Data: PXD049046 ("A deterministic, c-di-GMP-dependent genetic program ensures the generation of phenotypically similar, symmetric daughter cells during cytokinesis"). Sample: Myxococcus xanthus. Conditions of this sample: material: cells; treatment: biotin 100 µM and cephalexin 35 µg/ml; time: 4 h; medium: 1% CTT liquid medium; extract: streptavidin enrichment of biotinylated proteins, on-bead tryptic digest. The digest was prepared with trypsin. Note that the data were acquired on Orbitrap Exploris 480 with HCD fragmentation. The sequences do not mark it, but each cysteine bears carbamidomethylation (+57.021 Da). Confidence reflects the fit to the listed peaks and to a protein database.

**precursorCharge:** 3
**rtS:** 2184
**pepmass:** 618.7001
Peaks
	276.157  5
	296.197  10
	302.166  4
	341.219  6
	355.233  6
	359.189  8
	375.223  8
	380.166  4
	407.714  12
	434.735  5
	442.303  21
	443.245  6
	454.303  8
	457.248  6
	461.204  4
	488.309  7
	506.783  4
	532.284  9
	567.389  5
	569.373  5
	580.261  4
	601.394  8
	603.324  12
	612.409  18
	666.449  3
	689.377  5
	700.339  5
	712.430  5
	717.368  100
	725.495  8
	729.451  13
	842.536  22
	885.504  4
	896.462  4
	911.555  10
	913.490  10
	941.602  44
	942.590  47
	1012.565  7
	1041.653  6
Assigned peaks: 276.157 (y2 +EK); 375.223 (y3 +V); 488.309 (y4 +L); 601.394 (y5 +L); 729.451 (y6 +Q); 842.536 (y7 +I); 941.602 (y8 +V); 569.373 (y10++ +PV); 532.284 (b4); 603.324 (b5 +A); 302.166 (b5++); 717.368 (b6 +N); 359.189 (b6++); 407.714 (b7++ +P); 913.490 (b8 +V); 457.248 (b8++); 1012.565 (b9 +V); 506.783 (b9++); 712.430 (y6-NH3); 700.339 (b6-NH3); 896.462 (b8-NH3); 689.377 (a6); 296.197 (int. PVV); 341.219 (int. VIQ); 355.233 (int. IQL); 454.303 (int. VIQL)
Assignment: RVFEANPVVIQLLVEK, very strong
Formula: C86H144N22O23
Residues whose order the peaks leave open: R1-E4, E15-K16